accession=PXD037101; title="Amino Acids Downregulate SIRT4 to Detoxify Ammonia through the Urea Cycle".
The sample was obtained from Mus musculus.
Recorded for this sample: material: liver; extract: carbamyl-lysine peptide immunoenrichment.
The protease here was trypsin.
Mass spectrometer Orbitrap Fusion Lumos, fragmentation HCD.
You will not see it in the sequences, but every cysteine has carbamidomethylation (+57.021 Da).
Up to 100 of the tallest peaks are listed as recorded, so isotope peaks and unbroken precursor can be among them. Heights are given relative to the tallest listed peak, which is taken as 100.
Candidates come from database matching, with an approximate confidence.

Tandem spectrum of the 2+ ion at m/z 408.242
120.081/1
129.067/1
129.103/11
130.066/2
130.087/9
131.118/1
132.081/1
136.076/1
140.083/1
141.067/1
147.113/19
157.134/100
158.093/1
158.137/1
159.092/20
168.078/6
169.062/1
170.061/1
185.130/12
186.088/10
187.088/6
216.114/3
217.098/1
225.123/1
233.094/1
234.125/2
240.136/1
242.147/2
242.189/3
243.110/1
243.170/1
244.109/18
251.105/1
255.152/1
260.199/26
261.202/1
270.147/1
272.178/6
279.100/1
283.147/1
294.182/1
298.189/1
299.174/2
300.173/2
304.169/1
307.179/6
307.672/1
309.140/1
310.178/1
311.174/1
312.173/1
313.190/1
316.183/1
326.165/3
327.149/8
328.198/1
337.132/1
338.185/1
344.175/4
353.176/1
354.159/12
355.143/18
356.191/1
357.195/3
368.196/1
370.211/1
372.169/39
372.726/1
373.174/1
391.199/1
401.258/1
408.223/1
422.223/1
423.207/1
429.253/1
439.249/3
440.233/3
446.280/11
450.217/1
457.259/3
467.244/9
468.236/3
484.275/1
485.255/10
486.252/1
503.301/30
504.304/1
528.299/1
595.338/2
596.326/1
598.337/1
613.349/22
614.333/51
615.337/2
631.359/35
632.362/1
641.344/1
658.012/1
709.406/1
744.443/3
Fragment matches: 147.113 y1 +K, 260.199 y2 +L, 446.280 y3 +W, 503.301 y4 +G, 631.359 y5 +Q, 316.183 y5^2, 744.443 y6 +I, 372.726 y6^2, 185.130 b2 +AI, 313.190 b3 +Q, 370.211 b4 +G, 129.103 y1-H2O, 130.087 y1-NH3, 242.189 y2-H2O, 243.170 y2-NH3, 429.253 y3-NH3, 614.333 y5-NH3, 307.672 y5-NH3^2, 157.134 a2, 158.093 internal-QG-CO, 186.088 internal-QG, 216.114 internal-GW-CO, 244.109 internal-GW, 272.178 internal-WL-CO, 299.174 internal-IQG, 300.173 internal-WL, 357.195 internal-GWL, 372.169 internal-QGW, 485.255 internal-IQGW, 159.092 imm W, 158.137 a2 iso1, 261.202 y2 iso1, 373.174 internal-QGW iso1, 504.304 y4 iso1, 615.337 y5-NH3 iso1, 632.362 y5 iso1
Rank 1: AIQGWLK
Match confidence: confident
Close rivals: none in contention
Explained intensity: 75%; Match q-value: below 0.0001; Source protein: Triokinase/FMN cyclase (Tkfc, Q8VC30); Position in protein: 414-420; Order not shown by the fragments: none